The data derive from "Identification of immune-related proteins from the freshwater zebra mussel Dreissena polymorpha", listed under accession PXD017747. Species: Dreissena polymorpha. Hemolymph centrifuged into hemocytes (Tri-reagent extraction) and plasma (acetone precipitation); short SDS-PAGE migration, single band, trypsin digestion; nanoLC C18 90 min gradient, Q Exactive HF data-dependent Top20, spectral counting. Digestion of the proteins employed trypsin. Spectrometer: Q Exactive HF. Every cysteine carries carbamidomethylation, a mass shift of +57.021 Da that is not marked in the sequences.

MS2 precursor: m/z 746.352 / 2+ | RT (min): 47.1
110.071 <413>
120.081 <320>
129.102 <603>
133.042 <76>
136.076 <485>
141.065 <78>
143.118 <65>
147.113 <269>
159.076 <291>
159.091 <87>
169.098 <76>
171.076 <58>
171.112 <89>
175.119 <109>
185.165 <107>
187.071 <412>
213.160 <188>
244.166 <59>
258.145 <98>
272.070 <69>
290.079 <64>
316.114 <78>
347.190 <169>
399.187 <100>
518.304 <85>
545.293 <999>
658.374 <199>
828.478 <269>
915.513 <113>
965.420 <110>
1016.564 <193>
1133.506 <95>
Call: GEECTSGLLPTAEK [almost certain]
Modifications: only the fixed ones; Intensity explained: 65%; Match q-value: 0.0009; Species: Dreissena polymorpha; Neutral mass: 1490.689 Da
Peak identities: 129.102 y1-H2O | 133.042 C(cam) immonium | 143.118 int. GL-CO | 147.113 y1 | 159.076 a2 | 171.112 int. GL | 187.071 b2 | 258.145 y2-H2O | 272.070 int. EC-H2O | 290.079 int. EC | 316.114 b3 | 347.190 y3 | 399.187 int. PTAE | 545.293 y5 | 658.374 y6 | 828.478 y8 | 915.513 y9 | 1016.564 y10